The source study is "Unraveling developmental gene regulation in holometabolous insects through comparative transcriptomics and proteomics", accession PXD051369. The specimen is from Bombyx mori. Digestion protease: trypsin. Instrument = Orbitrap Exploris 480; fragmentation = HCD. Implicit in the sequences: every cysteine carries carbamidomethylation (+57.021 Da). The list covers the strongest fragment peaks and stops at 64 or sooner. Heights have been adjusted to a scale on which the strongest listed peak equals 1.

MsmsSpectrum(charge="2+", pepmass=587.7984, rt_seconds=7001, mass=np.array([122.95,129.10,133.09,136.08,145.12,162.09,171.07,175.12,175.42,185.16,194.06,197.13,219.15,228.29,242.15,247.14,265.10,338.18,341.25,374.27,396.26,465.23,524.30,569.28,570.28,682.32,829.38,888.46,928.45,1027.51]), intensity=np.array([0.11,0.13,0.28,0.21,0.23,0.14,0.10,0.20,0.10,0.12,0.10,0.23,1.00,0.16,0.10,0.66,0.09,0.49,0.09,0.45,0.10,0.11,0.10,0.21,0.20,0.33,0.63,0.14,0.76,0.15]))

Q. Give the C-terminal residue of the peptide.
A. Arginine, symbol R.

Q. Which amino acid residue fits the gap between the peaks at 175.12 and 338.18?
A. The spacing comes out at 163.06. That corresponds to tyrosine (Y), residue mass 163.06.

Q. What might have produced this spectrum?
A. FVVFTQDYR, probability 99%

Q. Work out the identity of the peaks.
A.
* 175.12 = y1
* 338.18 = y2
* 682.32 = y5
* 829.38 = y6
* 928.45 = y7
* 1027.51 = y8
* 247.14 = b2
* 219.15 = a2
* 136.08 = immonium Y